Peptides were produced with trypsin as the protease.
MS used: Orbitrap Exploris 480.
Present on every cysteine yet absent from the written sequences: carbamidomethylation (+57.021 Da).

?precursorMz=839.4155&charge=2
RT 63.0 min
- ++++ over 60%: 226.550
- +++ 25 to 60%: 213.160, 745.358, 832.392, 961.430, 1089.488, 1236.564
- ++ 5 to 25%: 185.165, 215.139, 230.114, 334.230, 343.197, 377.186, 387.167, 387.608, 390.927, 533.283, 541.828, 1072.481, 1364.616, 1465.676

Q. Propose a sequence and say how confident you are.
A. VLTQFQESPDAWTR
Confidence: 99%

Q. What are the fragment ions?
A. 185.165 is a2, 213.160 is b2, 215.139 is int(LT), 230.114 is int(TQ), 343.197 is int(LTQ), 533.283 is y4, 745.358 is y6, 832.392 is y7, 961.430 is y8, 1072.481 is y9-NH3, 1089.488 is y9, 1236.564 is y10, 1364.616 is y11, 1465.676 is y12

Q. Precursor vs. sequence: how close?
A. Referenced to the computed m/z of 839.4152, the error is +0.4 ppm.